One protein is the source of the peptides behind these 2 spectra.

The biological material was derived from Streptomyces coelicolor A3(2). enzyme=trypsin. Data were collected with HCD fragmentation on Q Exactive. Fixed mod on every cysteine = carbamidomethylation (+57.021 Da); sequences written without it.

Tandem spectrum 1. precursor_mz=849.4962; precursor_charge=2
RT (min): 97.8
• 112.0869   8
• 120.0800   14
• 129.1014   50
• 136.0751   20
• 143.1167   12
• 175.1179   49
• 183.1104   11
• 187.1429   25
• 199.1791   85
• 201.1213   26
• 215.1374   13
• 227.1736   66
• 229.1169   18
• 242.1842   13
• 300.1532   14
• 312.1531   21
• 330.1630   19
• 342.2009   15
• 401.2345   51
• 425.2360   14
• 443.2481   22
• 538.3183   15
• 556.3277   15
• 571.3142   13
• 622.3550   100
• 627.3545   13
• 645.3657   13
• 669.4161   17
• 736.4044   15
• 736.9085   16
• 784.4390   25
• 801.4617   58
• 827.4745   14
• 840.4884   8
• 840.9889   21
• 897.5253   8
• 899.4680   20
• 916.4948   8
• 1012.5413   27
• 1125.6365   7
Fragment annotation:
mz,ion
175.12,y1+
801.46,y7+
401.23,y7++
916.49,y8+
622.36,y11++
736.40,y13++
227.17,b2+
556.33,b5+
669.42,b6+
897.53,b8+
784.44,y7-NH3+
899.47,y8-NH3+
1012.54,y9-NH3+
1125.64,y10-NH3+
538.32,b5-H2O+
199.18,a2+
840.49,p-H2O++
840.99,p-NH3++
187.14,internal TL-CO
201.12,internal LD-CO
215.14,internal TL
229.12,internal LD
300.15,internal LDA
312.15,internal LDT-H2O
330.16,internal LDT
342.20,internal LLD
443.25,internal LLDT
112.09,imm R-NH3
736.91,y13++ isotope
Candidate: LLLDTLLDATQGLRR (firm, 99%)

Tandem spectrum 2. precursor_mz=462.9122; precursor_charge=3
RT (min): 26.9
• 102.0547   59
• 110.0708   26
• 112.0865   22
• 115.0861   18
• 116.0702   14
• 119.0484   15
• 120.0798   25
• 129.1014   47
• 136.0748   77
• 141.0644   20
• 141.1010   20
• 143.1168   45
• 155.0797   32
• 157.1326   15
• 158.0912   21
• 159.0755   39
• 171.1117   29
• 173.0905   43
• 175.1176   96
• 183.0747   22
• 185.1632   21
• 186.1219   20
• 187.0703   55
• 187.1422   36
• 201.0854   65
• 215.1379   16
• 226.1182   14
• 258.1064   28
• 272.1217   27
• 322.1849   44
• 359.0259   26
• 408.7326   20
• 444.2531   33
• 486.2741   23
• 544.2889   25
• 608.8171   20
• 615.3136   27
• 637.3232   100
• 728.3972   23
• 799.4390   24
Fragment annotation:
mz,ion
175.12,y1+
408.73,y7++
444.25,y8++
544.29,y10++
608.82,y11++
637.32,y12++
171.11,b2+
158.09,y1-NH3+
486.27,y4-NH3+
615.31,y5-NH3+
728.40,y6-NH3+
799.44,y7-NH3+
143.12,a2+
258.11,internal GEA
272.12,internal AEA
102.05,imm E
112.09,imm R-NH3
Candidate: LGEAEAALEATRR (firm, 99%)

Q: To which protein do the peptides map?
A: RNA-binding protein (SCO2137, Q9X7Z6).

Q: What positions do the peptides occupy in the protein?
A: LGEAEAALEATRR (235-247), LLLDTLLDATQGLRR (262-276).

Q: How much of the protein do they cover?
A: Coverage 6% (28/447 residues).